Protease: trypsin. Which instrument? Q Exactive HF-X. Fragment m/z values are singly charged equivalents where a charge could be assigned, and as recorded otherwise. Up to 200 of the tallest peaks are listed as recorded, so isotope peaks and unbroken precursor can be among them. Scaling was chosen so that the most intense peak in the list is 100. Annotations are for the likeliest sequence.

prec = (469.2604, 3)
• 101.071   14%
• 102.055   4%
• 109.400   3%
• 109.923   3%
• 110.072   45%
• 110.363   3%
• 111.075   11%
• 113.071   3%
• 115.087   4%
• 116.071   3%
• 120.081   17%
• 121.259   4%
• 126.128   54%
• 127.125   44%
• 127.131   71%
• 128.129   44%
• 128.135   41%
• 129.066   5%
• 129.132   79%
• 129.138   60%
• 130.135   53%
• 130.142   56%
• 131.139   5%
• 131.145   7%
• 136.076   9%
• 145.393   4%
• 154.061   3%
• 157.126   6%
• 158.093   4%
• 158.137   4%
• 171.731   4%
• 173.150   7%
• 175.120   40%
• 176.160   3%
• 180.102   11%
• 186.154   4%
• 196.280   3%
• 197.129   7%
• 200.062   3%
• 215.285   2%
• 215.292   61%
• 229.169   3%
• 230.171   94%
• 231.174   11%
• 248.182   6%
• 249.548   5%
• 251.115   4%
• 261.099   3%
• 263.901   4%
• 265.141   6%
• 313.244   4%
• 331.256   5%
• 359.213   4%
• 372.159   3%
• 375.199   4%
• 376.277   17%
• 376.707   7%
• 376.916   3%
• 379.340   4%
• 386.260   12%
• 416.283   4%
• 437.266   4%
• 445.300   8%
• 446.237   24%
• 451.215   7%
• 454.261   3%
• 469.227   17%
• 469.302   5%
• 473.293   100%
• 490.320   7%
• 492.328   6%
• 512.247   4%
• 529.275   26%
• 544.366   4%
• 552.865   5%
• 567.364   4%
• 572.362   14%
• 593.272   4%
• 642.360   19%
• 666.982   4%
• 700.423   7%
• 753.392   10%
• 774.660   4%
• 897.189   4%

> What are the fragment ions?
473.29 → b2
230.17 → intact tag
129.13 → tag reporter
127.13 → tag reporter
129.14 → tag reporter
130.14 → tag reporter
126.13 → tag reporter
130.14 → tag reporter
127.13 → tag reporter
128.13 → tag reporter
128.14 → tag reporter
175.12 → y1
529.28 → y5-CH4SO
446.24 → y4
642.36 → y6-CH4SO
101.07 → imm(Q)
572.36 → b3
231.17 → intact tag M+1
445.30 → a2
700.42 → b4
131.15 → tag reporter
131.14 → tag reporter
593.27 → y5
102.06 → imm(E)
158.09 → y1-NH3
375.20 → y3
544.37 → a3

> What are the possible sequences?
DK(+229.16)VQLM(+15.99)AAER
Posterior probability: 0.99

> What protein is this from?
E3 ubiquitin-protein ligase BRE1B (RNF40, O75150), residues 685 to 694.

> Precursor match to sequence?
Calc. m/z 469.2605, error -0.3 ppm.

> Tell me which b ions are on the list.
b2, b3 and b4.

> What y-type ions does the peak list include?
y1, y3, y4 and y5.